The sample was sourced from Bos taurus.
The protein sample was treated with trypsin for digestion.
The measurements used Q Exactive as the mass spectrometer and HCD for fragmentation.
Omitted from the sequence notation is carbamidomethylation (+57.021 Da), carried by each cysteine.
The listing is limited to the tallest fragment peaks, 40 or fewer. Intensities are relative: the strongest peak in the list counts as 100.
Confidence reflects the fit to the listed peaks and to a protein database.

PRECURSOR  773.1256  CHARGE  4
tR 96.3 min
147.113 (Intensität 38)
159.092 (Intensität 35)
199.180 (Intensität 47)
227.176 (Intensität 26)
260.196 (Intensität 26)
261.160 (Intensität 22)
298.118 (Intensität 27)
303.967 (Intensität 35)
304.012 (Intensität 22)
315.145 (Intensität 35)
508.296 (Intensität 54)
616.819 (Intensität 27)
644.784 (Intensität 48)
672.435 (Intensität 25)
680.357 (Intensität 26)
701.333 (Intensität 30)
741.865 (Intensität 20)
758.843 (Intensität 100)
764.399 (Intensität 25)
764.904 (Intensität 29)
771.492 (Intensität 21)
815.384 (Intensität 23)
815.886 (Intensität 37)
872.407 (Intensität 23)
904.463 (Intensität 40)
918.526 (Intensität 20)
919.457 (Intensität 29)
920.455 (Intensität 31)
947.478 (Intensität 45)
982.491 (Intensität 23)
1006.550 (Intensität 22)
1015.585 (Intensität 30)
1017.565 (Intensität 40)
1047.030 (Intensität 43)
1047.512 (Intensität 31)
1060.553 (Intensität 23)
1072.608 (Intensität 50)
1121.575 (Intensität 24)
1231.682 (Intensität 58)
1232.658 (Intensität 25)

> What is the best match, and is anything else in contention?
TGDKPHMQTYEIDLNNCGPM(ox)VLDALIK
P(correct): 99%
Competing matches: none

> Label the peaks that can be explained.
mz,ion
758.843,b13(2+)
508.296,y9(2+)
1072.608,y10
644.784,b11(2+)
199.180,internal-LI-CO
147.113,y1
815.886,b14(2+) 13C
1047.512,y18(2+)
1015.585,y9
701.333,b12(2+)
616.819,y11(2+)
260.196,y2
227.176,internal-LI
1232.658,y11
672.435,y6
815.384,b14(2+)
872.407,b15(2+)
771.492,y7
918.526,y8

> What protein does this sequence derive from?
Succinate dehydrogenase [ubiquinone] iron-sulfur subunit, mitochondrial (SDHB, Q3T189), residues 52 to 78.

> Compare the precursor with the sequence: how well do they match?
theoretical_mz=773.1240; error=+2.1 ppm.

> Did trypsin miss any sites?
Missed cleavages: none.

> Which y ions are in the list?
y1, y2, y6, y7, y8, y9, y10, y11 and y18.